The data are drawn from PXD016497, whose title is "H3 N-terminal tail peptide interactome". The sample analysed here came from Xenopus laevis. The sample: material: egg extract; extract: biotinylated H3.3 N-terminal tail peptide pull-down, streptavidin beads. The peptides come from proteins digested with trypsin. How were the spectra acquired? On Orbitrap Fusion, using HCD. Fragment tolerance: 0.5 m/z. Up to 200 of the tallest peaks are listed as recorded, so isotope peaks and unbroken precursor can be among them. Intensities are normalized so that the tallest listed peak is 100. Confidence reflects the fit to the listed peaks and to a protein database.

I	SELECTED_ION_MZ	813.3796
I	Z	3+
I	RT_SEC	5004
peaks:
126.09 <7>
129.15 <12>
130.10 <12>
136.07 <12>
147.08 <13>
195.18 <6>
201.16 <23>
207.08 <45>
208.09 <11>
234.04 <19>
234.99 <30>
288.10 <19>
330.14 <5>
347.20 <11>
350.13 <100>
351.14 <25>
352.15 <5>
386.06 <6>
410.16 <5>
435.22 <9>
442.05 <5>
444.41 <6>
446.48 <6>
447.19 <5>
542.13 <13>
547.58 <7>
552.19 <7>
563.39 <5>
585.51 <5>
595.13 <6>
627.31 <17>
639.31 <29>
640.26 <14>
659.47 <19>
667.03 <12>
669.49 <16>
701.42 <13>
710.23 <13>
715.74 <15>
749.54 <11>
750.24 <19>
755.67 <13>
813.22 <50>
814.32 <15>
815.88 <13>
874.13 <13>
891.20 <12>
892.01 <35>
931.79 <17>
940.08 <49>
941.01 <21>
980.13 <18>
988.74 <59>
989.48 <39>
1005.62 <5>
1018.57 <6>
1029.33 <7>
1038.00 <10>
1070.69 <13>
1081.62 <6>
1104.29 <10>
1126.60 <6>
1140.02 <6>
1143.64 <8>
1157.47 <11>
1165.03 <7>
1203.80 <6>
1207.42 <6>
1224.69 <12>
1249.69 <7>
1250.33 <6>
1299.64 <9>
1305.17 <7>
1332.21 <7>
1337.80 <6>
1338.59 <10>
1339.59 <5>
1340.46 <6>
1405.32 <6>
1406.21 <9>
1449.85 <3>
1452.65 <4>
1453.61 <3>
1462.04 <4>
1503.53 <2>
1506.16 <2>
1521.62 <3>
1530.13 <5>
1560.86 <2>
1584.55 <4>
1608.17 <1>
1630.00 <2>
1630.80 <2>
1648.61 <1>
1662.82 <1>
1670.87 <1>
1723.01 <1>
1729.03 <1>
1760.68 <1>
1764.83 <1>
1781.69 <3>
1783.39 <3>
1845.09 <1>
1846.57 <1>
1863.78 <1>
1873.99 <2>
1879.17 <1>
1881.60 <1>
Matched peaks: 147.08 [y1 +K]; 234.04 [y2 +S]; 347.20 [y3 +I]; 710.23 [y6 +YSI]; 563.39 [y9++ +HDY]; 1337.80 [y11 +PD]; 669.49 [y11++]; 1452.65 [y12 +D]; 1781.69 [y15 +PTM]; 891.20 [y15++]; 940.08 [y16++ +P]; 627.31 [y16+++]; 988.74 [y17++ +P]; 659.47 [y17+++]; 234.99 [b2 +SF]; 350.13 [b3 +D]; 989.48 [b17++]; 129.15 [y1-H2O]; 130.10 [y1-NH3]; 330.14 [y3-NH3]; 639.31 [b6-H2O]; 207.08 [a2]; 435.22 [a4]; 542.13 [b5-H2O or b10-H2O++]; 136.07 [immonium Y]; 351.14 [b3 isotope]; 640.26 [b6-H2O isotope]; 1453.61 [y12 isotope]
Candidate: SFDIPPPTMDPDHDYYSIISK (confidence 0.99)
Mods: none | Chemical formula: C111H160N24O36S | Mass error: +0.9 ppm | Share of listed intensity explained: 49% | Cleavages seen: 13 of 20 | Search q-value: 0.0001 | Taxon: Xenopus laevis | Measured neutral mass: 2437.117 Da